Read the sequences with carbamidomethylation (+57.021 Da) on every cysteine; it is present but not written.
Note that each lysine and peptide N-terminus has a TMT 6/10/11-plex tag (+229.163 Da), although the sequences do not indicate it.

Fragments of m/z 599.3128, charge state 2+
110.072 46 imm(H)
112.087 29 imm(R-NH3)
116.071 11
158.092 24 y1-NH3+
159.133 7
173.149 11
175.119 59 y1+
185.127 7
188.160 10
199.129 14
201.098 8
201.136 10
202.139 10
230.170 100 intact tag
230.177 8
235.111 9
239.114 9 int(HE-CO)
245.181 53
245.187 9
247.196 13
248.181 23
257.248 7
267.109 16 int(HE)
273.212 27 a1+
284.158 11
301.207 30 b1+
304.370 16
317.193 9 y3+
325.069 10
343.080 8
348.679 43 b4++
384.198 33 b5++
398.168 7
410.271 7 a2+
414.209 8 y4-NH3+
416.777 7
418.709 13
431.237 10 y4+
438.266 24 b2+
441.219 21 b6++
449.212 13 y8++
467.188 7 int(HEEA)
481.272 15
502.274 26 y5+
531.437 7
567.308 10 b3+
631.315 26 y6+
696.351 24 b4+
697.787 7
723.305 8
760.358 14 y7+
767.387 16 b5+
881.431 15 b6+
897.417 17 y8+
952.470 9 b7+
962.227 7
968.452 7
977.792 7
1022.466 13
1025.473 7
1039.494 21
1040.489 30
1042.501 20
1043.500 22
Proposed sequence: AHEEANAAR, probability 0.99
Mods: only the fixed ones; Formula: C46[13C]4H81N16[15N]O17; Theoretical neutral mass: 1196.6101 Da; Precursor mass error: +0.8 ppm; Matched intensity: 60%; Backbone bonds with an ion: 8 of 8; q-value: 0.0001

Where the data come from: Taxonomy: Homo sapiens. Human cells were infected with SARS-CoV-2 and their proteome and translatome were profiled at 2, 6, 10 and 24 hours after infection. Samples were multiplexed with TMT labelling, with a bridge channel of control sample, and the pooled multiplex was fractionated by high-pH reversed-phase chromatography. Experimental condition: run type: fraction series; material: cells; fraction: 1. Enzyme used for proteolysis: trypsin. Which instrument and fragmentation? Q Exactive HF and HCD.